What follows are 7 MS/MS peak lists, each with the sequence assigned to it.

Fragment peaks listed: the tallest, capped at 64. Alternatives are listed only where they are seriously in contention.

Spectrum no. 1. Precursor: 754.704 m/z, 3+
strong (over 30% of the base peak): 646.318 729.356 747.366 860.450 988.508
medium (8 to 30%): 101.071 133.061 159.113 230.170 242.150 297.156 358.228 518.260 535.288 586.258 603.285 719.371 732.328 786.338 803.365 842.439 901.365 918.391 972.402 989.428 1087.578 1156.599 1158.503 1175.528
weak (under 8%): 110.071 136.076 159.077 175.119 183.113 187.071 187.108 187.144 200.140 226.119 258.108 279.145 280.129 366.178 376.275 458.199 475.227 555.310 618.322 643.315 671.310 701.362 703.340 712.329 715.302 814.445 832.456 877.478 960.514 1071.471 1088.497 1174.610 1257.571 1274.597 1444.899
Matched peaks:
m/z 133.06: y1
m/z 475.23: y4
m/z 603.29: y5
m/z 732.33: y6
m/z 803.37: y7
m/z 918.39: y8
m/z 989.43: y9
m/z 1088.50: y10
m/z 1175.53: y11
m/z 1274.60: y12
m/z 358.23: b1
m/z 518.26: b2
m/z 646.32: b3
m/z 747.37: b4
m/z 860.45: b5
m/z 988.51: b6
m/z 1087.58: b7
m/z 1174.61: b8
m/z 458.20: y4-17
m/z 586.26: y5-17
m/z 715.30: y6-17
m/z 786.34: y7-17
m/z 901.37: y8-17
m/z 972.40: y9-17
m/z 1071.47: y10-17
m/z 1158.50: y11-17
m/z 1257.57: y12-17
m/z 729.36: b4-18
m/z 842.44: b5-18
m/z 1156.60: b8-18
m/z 618.32: a3
m/z 719.37: a4
m/z 832.46: a5
m/z 960.51: a6
m/z 159.08: internal AD-28
m/z 159.11: internal VS-28
m/z 187.07: internal AD
m/z 187.11: internal VS
m/z 242.15: internal LQ
m/z 258.11: internal EQ
m/z 101.07: immonium Q
m/z 230.17: tag ion
Call: [TMT6plex]-QC[Carbamidomethyl]QTLQVSVADAEQRGEN, probability 0.99
Modifications: a TMT 6/10/11-plex tag on the N-terminus and carbamidomethylation on C2
Monoisotopic mass: 2261.0909 Da
Species: Homo sapiens
Measured neutral mass: 2261.090 Da

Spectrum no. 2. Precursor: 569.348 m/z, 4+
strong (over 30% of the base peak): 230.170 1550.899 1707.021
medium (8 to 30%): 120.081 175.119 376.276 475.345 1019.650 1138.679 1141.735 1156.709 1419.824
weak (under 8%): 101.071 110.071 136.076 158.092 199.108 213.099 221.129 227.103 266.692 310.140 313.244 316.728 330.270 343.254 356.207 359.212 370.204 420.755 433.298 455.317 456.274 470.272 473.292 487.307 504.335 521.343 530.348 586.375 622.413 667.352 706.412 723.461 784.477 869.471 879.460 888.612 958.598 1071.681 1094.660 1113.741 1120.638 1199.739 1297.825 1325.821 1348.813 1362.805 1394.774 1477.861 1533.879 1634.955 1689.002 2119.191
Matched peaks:
m/z 376.28: y1
m/z 475.35: y2
m/z 622.41: y3
m/z 723.46: y4
m/z 455.32: b2
m/z 784.48: b5
m/z 1141.74: b6
m/z 1325.82: b8
m/z 1634.96: b11-18
m/z 330.27: a1
m/z 1113.74: a6
m/z 1297.83: a8
m/z 586.38: internal LDK[TMT6plex]
m/z 120.08: immonium F
m/z 230.17: tag ion
Call: K[TMT6plex]PTLDK[TMT6plex]PSPETFVK[TMT6plex], probability 0.85; [TMT6plex]-KPTLDK[TMT6plex]PSPETFVK[TMT6plex], probability 0.15
Modifications: a TMT 6/10/11-plex tag on K1, a TMT 6/10/11-plex tag on K6 and a TMT 6/10/11-plex tag on K14
Monoisotopic mass: 2273.3604 Da
Species: Homo sapiens
Measured neutral mass: 2273.363 Da

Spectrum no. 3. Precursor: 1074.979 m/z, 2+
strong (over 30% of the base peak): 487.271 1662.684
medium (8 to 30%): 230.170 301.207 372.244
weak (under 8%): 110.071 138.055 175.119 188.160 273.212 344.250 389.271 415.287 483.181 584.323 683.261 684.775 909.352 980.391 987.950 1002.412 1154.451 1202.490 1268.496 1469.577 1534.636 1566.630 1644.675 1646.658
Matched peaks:
m/z 483.18: y5
m/z 683.26: y7
m/z 909.35: y9
m/z 980.39: y10
m/z 1154.45: y12
m/z 1268.50: y13
m/z 1662.68: y17
m/z 301.21: b1
m/z 372.24: b2
m/z 487.27: b3
m/z 584.32: b4
m/z 1644.68: y17-18
m/z 273.21: a1
m/z 344.25: a2
m/z 230.17: tag ion
Call: [TMT6plex]-AADPPAENSSAPEAEQGGAE with a sodium ion in place of a proton (+21.982 Da); the site is not settled, probability 0.90
Species: Homo sapiens
Measured neutral mass: 2147.943 Da

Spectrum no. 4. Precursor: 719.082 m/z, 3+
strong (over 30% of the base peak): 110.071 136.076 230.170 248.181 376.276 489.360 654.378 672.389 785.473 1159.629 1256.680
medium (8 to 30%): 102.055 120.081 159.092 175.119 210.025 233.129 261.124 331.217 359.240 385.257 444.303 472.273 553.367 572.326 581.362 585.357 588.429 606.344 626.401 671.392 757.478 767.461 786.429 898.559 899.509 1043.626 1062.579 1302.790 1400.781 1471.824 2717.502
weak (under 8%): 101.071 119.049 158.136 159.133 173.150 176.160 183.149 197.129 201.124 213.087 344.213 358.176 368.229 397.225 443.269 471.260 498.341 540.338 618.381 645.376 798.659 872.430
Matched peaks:
m/z 175.12: y1
m/z 385.26: y3
m/z 498.34: y4
m/z 626.40: y5
m/z 786.43: y6
m/z 899.51: y7
m/z 1062.58: y8
m/z 1159.63: y9
m/z 1256.68: y10
m/z 344.21: b1
m/z 472.27: b2
m/z 585.36: b3
m/z 672.39: b4
m/z 785.47: b5
m/z 898.56: b6
m/z 368.23: y3-17
m/z 654.38: b4-18
m/z 767.46: b5-18
m/z 757.48: a5
m/z 201.12: internal LS
m/z 233.13: internal PY-28
m/z 261.12: internal PY
m/z 358.18: internal PPY
m/z 471.26: internal LPPY
m/z 101.07: immonium Q
m/z 136.08: immonium Y
m/z 230.17: tag ion
Call: [TMT6plex]-NQLSLLPPYIC[Carbamidomethyl]QLPLR at M+1, probability 0.99
Modifications: a TMT 6/10/11-plex tag on the N-terminus and carbamidomethylation on C11
Monoisotopic mass: 2153.2234 Da
Species: Homo sapiens
Measured neutral mass: 2154.224 Da (M+1 peak)

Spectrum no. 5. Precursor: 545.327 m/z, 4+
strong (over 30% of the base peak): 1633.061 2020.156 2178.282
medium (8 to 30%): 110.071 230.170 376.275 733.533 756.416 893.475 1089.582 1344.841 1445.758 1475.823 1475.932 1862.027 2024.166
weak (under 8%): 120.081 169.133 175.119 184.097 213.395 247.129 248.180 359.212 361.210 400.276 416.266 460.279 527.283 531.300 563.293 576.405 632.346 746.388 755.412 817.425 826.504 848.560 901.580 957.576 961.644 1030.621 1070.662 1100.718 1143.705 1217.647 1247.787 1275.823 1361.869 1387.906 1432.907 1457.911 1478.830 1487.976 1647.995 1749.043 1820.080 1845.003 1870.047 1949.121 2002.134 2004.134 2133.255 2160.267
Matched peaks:
m/z 376.28: y1
m/z 733.53: y2
m/z 848.56: y3
m/z 961.64: y4
m/z 1361.87: y7
m/z 1432.91: y8
m/z 1648.00: y10
m/z 1749.04: y11
m/z 1820.08: y12
m/z 359.21: b1
m/z 531.30: b3
m/z 632.35: b4
m/z 746.39: b5
m/z 817.43: b6
m/z 1217.65: b9
m/z 1445.76: b11
m/z 416.27: y3-17(2+)
m/z 1100.72: y5-17
m/z 1247.79: y6-17
m/z 1344.84: y7-17
m/z 2178.28: precursor
m/z 120.08: immonium F
m/z 230.17: tag ion
Call: [TMT6plex]-EATTNAPFRLN[Deamidated]K[TMT6plex]K[TMT6plex], probability 0.99
Modifications: a TMT 6/10/11-plex tag on the N-terminus, deamidation on N11, a TMT 6/10/11-plex tag on K12 and a TMT 6/10/11-plex tag on K13
Monoisotopic mass: 2177.2777 Da
Species: Homo sapiens
Measured neutral mass: 2177.279 Da

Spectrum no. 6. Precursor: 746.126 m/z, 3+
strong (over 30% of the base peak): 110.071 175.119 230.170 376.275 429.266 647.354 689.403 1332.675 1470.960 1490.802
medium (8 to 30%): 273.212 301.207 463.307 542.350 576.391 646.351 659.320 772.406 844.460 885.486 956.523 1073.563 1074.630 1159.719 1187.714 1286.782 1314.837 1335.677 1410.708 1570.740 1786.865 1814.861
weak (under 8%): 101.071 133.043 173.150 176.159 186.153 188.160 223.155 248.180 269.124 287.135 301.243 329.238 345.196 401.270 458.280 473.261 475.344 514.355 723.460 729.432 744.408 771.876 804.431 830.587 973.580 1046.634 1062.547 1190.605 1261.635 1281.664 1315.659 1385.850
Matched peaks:
m/z 376.28: y1
m/z 475.34: y2
m/z 576.39: y3
m/z 723.46: y4
m/z 973.58: b5
m/z 1074.63: b6
m/z 1187.71: b7
m/z 1286.78: b8
m/z 1385.85: b9
m/z 1046.63: a6
m/z 1159.72: a7
m/z 101.07: immonium Q
m/z 230.17: tag ion
Call: [TMT6plex]-SNK[TMT6plex]GQTLVVQFTVK[TMT6plex], probability 0.90
Modifications: a TMT 6/10/11-plex tag on the N-terminus, a TMT 6/10/11-plex tag on K3 and a TMT 6/10/11-plex tag on K14
Monoisotopic mass: 2235.3559 Da
Species: Homo sapiens
Measured neutral mass: 2235.356 Da

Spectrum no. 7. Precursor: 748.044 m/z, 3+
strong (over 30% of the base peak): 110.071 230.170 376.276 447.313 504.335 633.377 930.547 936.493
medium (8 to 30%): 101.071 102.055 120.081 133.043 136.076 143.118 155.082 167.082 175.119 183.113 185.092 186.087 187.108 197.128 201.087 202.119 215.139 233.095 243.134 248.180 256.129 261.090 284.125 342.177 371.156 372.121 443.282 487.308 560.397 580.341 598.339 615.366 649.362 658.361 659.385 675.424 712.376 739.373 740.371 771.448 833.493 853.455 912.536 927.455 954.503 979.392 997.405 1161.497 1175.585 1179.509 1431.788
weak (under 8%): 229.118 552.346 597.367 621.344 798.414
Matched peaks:
m/z 376.28: y1
m/z 504.34: y2
m/z 633.38: y3
m/z 261.09: b2
m/z 997.41: b8
m/z 487.31: y2-17
m/z 615.37: y3-18
m/z 372.12: b3-18
m/z 979.39: b8-18
m/z 1179.51: b10-18
m/z 102.06: a1
m/z 233.10: a2
m/z 101.07: immonium Q
m/z 110.07: immonium H
m/z 230.17: tag ion
Call: EMEINDHQLSVAELEQK[TMT6plex], probability 0.90
Modifications: a TMT 6/10/11-plex tag on K17
Monoisotopic mass: 2241.1150 Da
Species: Homo sapiens
Measured neutral mass: 2241.110 Da

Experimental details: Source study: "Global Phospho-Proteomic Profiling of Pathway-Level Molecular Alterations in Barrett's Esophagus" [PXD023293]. organism=Homo sapiens. Proteins were proteolysed with trypsin. Mass spectrometer: Q Exactive HF-X. The software merged each recognised isotope cluster into one peak at charge 1.